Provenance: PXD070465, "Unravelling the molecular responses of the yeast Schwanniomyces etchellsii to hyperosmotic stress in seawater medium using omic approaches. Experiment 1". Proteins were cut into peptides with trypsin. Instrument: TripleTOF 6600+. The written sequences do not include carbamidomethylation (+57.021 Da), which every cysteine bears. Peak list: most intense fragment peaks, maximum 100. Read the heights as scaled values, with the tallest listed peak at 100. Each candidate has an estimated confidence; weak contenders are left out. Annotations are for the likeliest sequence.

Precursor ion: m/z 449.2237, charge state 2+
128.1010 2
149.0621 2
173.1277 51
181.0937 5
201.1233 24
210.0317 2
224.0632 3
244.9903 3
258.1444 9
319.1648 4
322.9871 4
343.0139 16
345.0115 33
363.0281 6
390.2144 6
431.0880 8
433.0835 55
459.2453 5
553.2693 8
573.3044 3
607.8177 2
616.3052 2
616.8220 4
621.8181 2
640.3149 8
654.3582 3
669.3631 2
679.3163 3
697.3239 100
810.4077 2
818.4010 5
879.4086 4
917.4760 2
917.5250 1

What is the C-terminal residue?
Arginine, R.

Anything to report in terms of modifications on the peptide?
None to report.

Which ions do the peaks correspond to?
390.21 [y4], 553.27 [y5], 697.32 [y7], 810.41 [y8], 201.12 [b2], 258.14 [b3], 679.32 [y7-H2O], 173.13 [a2]

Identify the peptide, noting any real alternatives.
SIGSYAGSR
Chance of being right: 99%

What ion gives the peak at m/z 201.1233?
m/z 201.1233 is due to b2, that is, the first 2 residues (SI), charge 1+.

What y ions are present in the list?
y4, y5, y7 and y8.